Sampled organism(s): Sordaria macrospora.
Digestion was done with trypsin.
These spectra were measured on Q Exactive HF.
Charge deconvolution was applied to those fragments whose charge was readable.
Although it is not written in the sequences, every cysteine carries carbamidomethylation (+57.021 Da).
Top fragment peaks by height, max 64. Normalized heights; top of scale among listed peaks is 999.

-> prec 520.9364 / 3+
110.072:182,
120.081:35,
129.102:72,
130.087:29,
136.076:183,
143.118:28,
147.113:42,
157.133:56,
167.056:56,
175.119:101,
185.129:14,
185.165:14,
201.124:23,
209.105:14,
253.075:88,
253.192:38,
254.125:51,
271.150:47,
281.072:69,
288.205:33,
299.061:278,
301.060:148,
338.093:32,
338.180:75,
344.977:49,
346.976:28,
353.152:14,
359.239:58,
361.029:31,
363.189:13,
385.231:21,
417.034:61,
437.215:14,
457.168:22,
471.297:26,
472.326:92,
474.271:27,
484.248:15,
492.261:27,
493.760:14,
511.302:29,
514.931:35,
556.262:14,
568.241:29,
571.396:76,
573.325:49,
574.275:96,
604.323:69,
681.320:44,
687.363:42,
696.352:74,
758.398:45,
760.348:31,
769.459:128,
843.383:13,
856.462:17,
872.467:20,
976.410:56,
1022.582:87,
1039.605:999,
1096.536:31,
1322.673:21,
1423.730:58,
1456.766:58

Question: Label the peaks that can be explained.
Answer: {"175.119": "y1", "288.205": "y2", "359.239": "y3", "472.326": "y4", "571.396": "y5", "843.383": "b7", "514.931": "precursor-H2O+++", "110.072": "H immonium", "136.076": "Y immonium"}

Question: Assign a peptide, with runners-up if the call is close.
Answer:
1. YNQHTQAM[Oxidation]VLAIR	confident